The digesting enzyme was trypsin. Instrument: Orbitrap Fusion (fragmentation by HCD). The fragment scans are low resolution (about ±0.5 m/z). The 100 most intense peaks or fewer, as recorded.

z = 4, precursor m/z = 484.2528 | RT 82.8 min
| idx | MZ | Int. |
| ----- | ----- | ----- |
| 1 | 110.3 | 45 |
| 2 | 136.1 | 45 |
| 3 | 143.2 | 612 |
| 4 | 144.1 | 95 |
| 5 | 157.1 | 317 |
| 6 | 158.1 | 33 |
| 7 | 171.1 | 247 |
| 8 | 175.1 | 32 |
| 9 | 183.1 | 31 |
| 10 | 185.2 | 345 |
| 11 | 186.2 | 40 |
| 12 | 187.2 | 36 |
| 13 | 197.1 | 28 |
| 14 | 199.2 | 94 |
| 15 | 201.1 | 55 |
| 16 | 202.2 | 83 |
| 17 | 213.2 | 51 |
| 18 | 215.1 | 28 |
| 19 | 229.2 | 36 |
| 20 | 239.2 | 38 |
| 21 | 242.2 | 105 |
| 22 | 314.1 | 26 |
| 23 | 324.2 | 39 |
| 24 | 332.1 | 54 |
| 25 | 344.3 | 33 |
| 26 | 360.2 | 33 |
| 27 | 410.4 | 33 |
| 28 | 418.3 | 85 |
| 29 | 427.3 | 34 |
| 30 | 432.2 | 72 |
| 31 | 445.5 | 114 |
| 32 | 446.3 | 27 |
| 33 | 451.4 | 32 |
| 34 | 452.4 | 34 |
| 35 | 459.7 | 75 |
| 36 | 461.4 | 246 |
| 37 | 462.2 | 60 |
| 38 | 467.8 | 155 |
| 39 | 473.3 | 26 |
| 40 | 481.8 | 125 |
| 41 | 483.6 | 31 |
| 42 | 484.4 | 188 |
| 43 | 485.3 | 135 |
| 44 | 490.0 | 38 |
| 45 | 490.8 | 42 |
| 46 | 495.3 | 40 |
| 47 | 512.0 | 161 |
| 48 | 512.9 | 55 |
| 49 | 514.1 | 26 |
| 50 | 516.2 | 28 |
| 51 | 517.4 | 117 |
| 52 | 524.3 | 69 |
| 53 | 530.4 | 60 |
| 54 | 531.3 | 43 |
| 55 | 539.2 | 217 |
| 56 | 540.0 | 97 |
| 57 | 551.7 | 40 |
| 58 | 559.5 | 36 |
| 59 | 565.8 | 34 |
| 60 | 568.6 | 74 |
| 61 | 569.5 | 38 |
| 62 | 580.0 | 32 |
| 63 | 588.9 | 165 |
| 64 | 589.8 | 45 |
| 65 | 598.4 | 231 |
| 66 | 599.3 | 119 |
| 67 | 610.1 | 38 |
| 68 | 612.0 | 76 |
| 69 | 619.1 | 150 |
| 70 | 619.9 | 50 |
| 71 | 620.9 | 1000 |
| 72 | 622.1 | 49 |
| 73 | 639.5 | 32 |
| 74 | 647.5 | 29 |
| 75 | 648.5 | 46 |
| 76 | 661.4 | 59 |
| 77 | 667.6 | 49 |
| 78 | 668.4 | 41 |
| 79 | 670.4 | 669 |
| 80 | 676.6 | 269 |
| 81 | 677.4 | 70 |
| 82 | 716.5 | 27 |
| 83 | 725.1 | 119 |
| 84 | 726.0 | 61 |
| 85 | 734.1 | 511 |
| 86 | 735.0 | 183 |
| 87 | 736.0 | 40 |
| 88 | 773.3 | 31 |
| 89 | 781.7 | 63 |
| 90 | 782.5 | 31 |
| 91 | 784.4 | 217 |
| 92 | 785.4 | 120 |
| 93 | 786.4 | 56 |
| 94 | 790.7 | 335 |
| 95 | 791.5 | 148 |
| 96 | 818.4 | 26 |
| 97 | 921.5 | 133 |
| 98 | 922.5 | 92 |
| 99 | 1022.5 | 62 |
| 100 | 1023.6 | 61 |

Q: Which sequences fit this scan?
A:
- GLALLDDTLTHWHTNAR (99%)

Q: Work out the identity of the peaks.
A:
143.2,a2
157.1,y1-H2O
171.1,b2
175.1,y1
242.2,b3
360.2,y3
461.4,y4 or y7^2
512.0,y8^2
588.9,y15^3
598.4,y5
599.3,y5 13C
619.1,y10^2
670.4,a7
676.6,y11^2
725.1,y12-H2O^2
734.1,y12^2
784.4,y6
785.4,y6 13C
790.7,y13^2
921.5,y7
922.5,y7 13C
1022.5,y8

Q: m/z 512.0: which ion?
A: At m/z 512.0 the ion is y8^2, which denotes the last 8 residues (THWHTNAR), charge 2+.

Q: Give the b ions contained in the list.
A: b2 and b3.

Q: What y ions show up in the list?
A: y1, y3, y5, y6, y7, y8, y10, y11, y12, y13 and y15.

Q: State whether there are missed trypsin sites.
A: None present.